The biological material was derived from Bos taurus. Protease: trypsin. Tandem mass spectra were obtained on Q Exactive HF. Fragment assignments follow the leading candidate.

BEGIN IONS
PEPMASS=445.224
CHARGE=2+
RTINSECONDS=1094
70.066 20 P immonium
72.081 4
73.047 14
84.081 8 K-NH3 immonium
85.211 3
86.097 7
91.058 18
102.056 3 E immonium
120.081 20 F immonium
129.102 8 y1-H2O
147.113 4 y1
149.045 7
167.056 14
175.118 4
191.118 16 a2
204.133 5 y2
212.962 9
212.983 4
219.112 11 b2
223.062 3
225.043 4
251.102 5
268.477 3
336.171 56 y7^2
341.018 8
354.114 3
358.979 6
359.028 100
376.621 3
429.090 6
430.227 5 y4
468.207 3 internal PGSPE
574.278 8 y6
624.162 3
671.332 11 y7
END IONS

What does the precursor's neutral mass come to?
Taking the proton mass 1.00728 off the m/z and then multiplying by 2 gives 888.433 Da.

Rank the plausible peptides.
FAPGSPEGK
Reliability: confident, 99%

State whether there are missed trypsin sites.
Missed sites: 0.

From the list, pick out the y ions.
y1, y2, y4, y6 and y7.

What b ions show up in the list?
b2.

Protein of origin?
Ubiquinol-cytochrome c reductase complex assembly factor 2 (UQCC2, Q3SZ13), residues 115 to 123.